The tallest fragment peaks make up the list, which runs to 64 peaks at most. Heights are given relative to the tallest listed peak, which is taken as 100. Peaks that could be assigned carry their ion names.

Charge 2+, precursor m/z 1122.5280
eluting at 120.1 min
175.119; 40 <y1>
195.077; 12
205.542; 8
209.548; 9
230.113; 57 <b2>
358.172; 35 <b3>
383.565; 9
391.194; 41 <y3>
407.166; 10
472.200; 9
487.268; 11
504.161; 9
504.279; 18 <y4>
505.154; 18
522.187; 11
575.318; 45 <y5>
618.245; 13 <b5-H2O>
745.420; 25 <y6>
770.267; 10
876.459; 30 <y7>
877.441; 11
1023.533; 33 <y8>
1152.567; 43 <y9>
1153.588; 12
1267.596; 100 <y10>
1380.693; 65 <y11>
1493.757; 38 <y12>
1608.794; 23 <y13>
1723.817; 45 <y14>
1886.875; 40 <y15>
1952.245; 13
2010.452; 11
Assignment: TQQYDDLIDEFMK[Acetyl]AITDR
Certainty: near certain
Mods: acetylation on K13
Chemical formula: C97H150N24O35S
Calculated monoisotopic mass: 2243.0416 Da
Precursor error: -0.1 ppm
Cleavages seen: 15 of 17
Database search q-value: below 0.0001
Protein: NAD-dependent malic enzyme, mitochondrial (ME2, P23368)
Position in protein: 228-245
Organism: Homo sapiens
Measured neutral mass: 2243.041 Da

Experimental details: Sample source (organism): Homo sapiens. Sample details: strain: SGBS; material: differentiating adipocytes (cells); treatment: adipogenic differentiation; extract: acetyl-lysine immunoaffinity enriched peptides. The protein sample was treated with trypsin for digestion. The mass spectrometer was Q Exactive HF.